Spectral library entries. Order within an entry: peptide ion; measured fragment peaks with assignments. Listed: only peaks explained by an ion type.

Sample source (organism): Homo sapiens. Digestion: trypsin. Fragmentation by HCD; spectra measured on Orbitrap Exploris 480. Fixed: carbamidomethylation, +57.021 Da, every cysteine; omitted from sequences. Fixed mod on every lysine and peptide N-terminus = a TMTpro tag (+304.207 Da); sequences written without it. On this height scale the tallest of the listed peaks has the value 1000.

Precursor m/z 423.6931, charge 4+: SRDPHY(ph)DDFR
[
MZ 110.07 INT 675 "imm. H",
MZ 112.09 INT 76 "imm. R-NH3",
MZ 120.08 INT 189 "imm. F",
MZ 136.08 INT 35 "imm. Y",
MZ 158.09 INT 57 "y1-NH3",
MZ 175.12 INT 121 "y1",
MZ 207.12 INT 109 "int PH-CO",
MZ 216.04 INT 252 "imm. Y(ph)",
MZ 235.12 INT 203 "int PH",
MZ 274.68 INT 89 "b2(2+)",
MZ 305.16 INT 75 "y2-NH3",
MZ 322.19 INT 872 "y2",
MZ 332.19 INT 1000 "b3(2+)",
MZ 380.72 INT 195 "b4(2+)",
MZ 381.09 INT 40 "int HY(ph)",
MZ 437.21 INT 100 "y3",
MZ 449.25 INT 181 "b5(2+)",
MZ 466.67 INT 359 "y6(2+)",
MZ 515.19 INT 228 "y7(2+)",
MZ 552.24 INT 131 "y4",
MZ 611.15 INT 135 "int HY(ph)DD",
MZ 708.20 INT 135 "int PHY(ph)DD",
MZ 795.27 INT 314 "y5",
MZ 932.33 INT 133 "y6"
]
Conf.: 99%

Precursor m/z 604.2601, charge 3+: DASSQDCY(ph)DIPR
[
MZ 101.07 INT 218 "imm. Q",
MZ 175.12 INT 254 "y1",
MZ 216.04 INT 131 "imm. Y(ph)",
MZ 216.10 INT 79 "int SQ",
MZ 255.15 INT 169 "y2-NH3",
MZ 272.17 INT 1000 "y2",
MZ 276.07 INT 53 "int DC",
MZ 385.26 INT 410 "y3",
MZ 420.24 INT 525 "b1",
MZ 452.18 INT 99 "y6(2+)",
MZ 463.28 INT 97 "a2",
MZ 491.28 INT 590 "b2",
MZ 500.28 INT 266 "y4",
MZ 519.10 INT 144 "int DCY(ph)",
MZ 550.32 INT 121 "a3",
MZ 560.30 INT 259 "b3-H2O",
MZ 578.31 INT 547 "b3",
MZ 634.12 INT 76 "int DCY(ph)D",
MZ 637.35 INT 69 "a4",
MZ 647.33 INT 176 "b4-H2O",
MZ 665.34 INT 241 "b4",
MZ 743.31 INT 352 "y5",
MZ 793.40 INT 109 "b5",
MZ 886.32 INT 53 "y6-NH3",
MZ 903.34 INT 344 "y6",
MZ 908.43 INT 150 "b6",
MZ 1000.36 INT 77 "y7-H2O",
MZ 1018.37 INT 420 "y7",
MZ 1129.40 INT 126 "y8-NH3"
]
Conf.: 99%